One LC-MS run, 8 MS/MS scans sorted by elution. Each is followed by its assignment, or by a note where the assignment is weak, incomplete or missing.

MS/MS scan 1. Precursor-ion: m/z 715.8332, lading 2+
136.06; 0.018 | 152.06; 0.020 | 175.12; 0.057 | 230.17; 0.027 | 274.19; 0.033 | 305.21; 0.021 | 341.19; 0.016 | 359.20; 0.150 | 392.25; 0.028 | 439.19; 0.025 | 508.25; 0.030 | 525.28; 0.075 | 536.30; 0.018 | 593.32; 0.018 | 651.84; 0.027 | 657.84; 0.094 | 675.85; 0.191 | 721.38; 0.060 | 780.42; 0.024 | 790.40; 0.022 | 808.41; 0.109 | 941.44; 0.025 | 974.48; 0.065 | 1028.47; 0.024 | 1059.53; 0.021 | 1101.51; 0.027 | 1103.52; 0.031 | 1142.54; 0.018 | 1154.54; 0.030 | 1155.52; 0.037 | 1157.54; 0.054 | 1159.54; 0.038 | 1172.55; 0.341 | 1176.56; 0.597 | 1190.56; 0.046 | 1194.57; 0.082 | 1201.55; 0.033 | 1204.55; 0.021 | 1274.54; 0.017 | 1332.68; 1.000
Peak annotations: {"175.12": "y(1)", "305.21": "tag ion", "341.19": "y(3)-H2O", "359.20": "y(3)", "392.25": "b(1)", "525.28": "y(5)-H3PO4", "536.30": "b(3)", "593.32": "b(4)", "721.38": "b(5)", "780.42": "a(6)", "790.40": "b(6)-H2O", "808.41": "b(6)", "941.44": "y(10)-H3PO4", "974.48": "b(8)-H3PO4"}
Proposed peptide: [TMTpro]-SGSGQSPS[Phospho]PSR
Chance of being right: 0.98
Explained intensity: 19%; Cleavages seen: 7 of 10; Protein match: Hornerin (HRNR, Q86YZ3); Protein's organism: Homo sapiens; Precursor neutral mass: 1429.652 Da

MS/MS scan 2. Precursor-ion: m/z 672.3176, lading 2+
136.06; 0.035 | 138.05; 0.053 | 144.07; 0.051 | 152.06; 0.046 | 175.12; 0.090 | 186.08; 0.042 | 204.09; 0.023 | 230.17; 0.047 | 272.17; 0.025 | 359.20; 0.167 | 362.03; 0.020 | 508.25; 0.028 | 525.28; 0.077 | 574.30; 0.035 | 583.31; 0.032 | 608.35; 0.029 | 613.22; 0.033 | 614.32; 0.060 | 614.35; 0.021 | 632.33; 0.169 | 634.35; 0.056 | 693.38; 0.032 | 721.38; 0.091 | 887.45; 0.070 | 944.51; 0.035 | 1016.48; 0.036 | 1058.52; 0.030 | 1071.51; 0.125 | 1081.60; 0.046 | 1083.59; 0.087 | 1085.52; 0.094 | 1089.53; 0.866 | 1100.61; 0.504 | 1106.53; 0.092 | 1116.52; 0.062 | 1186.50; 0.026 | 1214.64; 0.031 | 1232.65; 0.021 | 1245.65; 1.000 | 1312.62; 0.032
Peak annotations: {"175.12": "y(1)", "359.20": "y(3)", "525.28": "y(5)-H3PO4", "634.35": "b(4)", "693.38": "a(5)", "721.38": "b(5)", "887.45": "b(7)-H3PO4"}
Proposed peptide: [TMTpro]-GSGQSPS[Phospho]PSR
Chance of being right: 0.80
Precursor neutral mass: 1342.621 Da

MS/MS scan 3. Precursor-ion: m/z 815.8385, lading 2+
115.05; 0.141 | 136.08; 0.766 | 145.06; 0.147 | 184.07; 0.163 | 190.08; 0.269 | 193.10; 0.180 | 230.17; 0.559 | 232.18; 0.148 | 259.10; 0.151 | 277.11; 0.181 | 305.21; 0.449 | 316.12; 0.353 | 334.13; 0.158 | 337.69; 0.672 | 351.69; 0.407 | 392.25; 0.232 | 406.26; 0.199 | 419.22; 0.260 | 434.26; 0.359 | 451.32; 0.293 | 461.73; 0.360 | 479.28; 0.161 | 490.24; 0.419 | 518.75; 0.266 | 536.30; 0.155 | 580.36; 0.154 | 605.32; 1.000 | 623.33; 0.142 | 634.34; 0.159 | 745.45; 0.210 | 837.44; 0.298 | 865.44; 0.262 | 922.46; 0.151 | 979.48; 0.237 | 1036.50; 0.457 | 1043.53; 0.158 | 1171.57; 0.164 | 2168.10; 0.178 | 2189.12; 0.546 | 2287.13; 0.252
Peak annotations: {"115.05": "y(2)-H2O", "136.08": "Imm-Y", "190.08": "y(3)", "259.10": "y(4)-H2O", "277.11": "y(4)", "305.21": "tag ion", "316.12": "y(5)-H2O", "334.13": "y(5)", "392.25": "b(1)", "479.28": "b(2)", "536.30": "b(3)", "605.32": "b(4)-H3PO4", "865.44": "b(6)-H3PO4", "922.46": "b(7)-H3PO4", "979.48": "b(8)-H3PO4", "1036.50": "b(9)-H3PO4"}
Proposed peptide: [TMTpro]-SSGS[Phospho]PYGGGYGSGGG
Chance of being right: 0.99
Explained intensity: 43%; Cleavages seen: 6 of 14; Precursor neutral mass: 1629.662 Da

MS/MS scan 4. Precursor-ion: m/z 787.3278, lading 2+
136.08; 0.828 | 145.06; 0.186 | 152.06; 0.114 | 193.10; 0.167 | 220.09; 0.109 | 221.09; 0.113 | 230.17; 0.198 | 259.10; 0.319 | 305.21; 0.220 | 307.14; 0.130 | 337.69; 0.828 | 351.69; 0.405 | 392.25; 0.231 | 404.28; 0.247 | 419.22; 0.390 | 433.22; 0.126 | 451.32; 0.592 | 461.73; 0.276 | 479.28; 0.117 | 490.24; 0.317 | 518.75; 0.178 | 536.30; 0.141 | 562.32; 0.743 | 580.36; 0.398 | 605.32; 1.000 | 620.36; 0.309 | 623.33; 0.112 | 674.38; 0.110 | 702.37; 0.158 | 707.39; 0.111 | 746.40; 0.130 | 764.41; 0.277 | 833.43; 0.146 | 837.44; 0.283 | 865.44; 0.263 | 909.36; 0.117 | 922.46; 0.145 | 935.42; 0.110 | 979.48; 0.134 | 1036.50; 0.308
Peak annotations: {"136.08": "Imm-Y", "220.09": "y(3)", "259.10": "y(4)-H2O", "305.21": "tag ion", "392.25": "b(1)", "479.28": "b(2)", "536.30": "b(3)", "605.32": "b(4)-H3PO4", "702.37": "b(5)-H3PO4", "865.44": "b(6)-H3PO4", "922.46": "b(7)-H3PO4", "979.48": "b(8)-H3PO4", "1036.50": "b(9)-H3PO4"}
Proposed peptide: [TMTpro]-SSGS[Phospho]PYGGGYGSGG
Chance of being right: 0.80
Precursor neutral mass: 1572.641 Da

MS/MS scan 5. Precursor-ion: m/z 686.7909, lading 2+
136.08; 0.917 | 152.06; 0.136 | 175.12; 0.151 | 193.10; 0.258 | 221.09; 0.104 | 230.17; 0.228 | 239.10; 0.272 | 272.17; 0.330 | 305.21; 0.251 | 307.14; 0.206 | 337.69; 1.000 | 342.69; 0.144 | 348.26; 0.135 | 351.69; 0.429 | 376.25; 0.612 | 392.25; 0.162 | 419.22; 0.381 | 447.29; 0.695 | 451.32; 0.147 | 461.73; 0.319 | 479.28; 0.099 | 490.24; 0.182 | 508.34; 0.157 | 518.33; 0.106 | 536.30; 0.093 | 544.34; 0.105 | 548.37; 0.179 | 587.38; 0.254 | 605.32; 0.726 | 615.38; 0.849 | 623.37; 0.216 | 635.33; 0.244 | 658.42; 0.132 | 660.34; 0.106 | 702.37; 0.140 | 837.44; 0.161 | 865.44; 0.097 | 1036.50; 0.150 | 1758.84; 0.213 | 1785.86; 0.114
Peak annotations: {"136.08": "Imm-Y", "221.09": "y(2)-H2O", "239.10": "y(2)", "305.21": "tag ion", "392.25": "b(1)", "479.28": "b(2)", "536.30": "b(3)", "605.32": "b(4)-H3PO4", "702.37": "b(5)-H3PO4", "865.44": "b(6)-H3PO4", "1036.50": "b(9)-H3PO4"}
Proposed peptide: [TMTpro]-SSGS[Phospho]PYGGGYG
Chance of being right: 0.60
Precursor neutral mass: 1371.567 Da

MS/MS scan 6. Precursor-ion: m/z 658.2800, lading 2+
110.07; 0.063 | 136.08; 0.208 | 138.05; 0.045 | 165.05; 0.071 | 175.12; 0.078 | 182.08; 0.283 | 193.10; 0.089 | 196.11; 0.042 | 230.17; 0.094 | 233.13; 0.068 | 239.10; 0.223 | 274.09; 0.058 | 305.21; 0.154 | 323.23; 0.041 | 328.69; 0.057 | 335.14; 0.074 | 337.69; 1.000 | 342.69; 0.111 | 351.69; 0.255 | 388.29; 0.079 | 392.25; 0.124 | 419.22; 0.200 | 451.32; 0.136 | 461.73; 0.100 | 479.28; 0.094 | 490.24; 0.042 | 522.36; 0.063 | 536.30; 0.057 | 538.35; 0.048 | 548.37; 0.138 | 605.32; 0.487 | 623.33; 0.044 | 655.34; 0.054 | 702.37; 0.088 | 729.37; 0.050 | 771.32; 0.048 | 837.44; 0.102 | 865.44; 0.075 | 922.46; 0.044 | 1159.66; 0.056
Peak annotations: {"136.08": "Imm-Y", "182.08": "y(1)", "239.10": "y(2)", "305.21": "tag ion", "335.14": "y(4)-H2O", "392.25": "b(1)", "479.28": "b(2)", "536.30": "b(3)", "605.32": "b(4)-H3PO4", "702.37": "b(5)-H3PO4", "865.44": "b(6)-H3PO4", "922.46": "b(7)-H3PO4"}
Proposed peptide: [TMTpro]-SSGS[Phospho]PYGGGY
Chance of being right: 0.99
Explained intensity: 37%; Cleavages seen: 5 of 9; Precursor neutral mass: 1314.545 Da

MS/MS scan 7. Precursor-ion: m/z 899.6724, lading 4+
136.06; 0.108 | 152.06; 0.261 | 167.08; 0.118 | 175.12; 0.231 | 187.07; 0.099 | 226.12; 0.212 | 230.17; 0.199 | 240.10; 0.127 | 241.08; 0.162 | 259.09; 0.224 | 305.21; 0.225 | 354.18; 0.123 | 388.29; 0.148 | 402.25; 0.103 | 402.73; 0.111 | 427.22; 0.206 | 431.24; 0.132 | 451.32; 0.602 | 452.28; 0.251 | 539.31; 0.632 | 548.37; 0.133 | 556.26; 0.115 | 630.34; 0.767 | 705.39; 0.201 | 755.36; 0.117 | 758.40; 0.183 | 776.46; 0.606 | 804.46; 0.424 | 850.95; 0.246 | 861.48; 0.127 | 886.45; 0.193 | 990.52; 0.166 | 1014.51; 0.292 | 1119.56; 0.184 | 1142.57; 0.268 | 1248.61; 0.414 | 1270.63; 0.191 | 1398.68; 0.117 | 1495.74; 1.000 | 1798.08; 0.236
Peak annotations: {"175.12": "y(1)", "187.07": "internal GE", "226.12": "internal QP", "241.08": "internal EE-H2O", "259.09": "internal EE", "305.21": "tag ion", "354.18": "internal QPQ", "402.25": "y(3)", "427.22": "internal EPSL", "452.28": "b(1)", "539.31": "b(2)", "556.26": "internal PSLEE", "630.34": "y(5)", "705.39": "b(4)-H3PO4", "758.40": "y(6)", "804.46": "b(5)-H3PO4", "861.48": "b(6)-H3PO4", "886.45": "y(7)", "990.52": "b(7)-H3PO4", "1014.51": "y(8)", "1119.56": "b(8)-H3PO4", "1142.57": "y(9)", "1248.61": "b(9)-H3PO4", "1270.63": "y(10)", "1398.68": "y(11)", "1495.74": "y(12)"}
Proposed peptide: [TMTpro]-FSPS[Phospho]VGEEEPSLEEAQPQQQQQQPMNIR
Chance of being right: 0.95
Explained intensity: 69%; Cleavages seen: 12 of 27; Protein match: Nik-related protein kinase (Nrk, Q9R0G8); Location: 791-818; Protein's organism: Mus musculus; Precursor neutral mass: 3594.660 Da

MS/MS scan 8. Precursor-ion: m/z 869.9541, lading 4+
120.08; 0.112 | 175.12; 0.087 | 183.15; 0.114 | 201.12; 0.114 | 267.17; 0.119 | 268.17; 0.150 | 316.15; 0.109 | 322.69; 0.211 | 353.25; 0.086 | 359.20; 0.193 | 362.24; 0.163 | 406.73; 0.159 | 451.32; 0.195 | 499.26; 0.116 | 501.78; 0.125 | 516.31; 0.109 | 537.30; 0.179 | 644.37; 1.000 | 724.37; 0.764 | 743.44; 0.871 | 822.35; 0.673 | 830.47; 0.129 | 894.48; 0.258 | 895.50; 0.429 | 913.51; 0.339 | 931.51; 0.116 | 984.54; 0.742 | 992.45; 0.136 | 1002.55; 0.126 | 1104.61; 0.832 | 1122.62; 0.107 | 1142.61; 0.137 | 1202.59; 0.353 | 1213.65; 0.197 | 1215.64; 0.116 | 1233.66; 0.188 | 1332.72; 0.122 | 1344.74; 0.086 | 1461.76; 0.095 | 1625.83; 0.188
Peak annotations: {"120.08": "Imm-F", "175.12": "y(1)", "894.48": "y(7)"}
Proposed peptide: [TMTpro]-RRPSLLSEFQPGSERS[Phospho]QELHLRPESR at M+1
Chance of being right: 0.20
Also possible: [TMTpro]-VN[Deamidated]NNRGNSLT[Phospho]LIDLPGHESLRFQLLDR (0.10); [TMTpro]-VNNNRGN[Deamidated]SLT[Phospho]LIDLPGHESLRFQLLDR (0.10); [TMTpro]-VNNNRGNSLT[Phospho]LIDLPGHESLRFQ[Deamidated]LLDR (0.05)
Precursor neutral mass: 3475.787 Da (M+1 peak)

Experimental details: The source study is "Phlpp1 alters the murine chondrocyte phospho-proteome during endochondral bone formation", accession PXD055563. Organism: Mus musculus. Sample details: material: chondrocytes; extract: phosphopeptide enriched (Fe-NTA); fraction: 09. The proteins underwent trypsin digestion. Run on Orbitrap Fusion Lumos.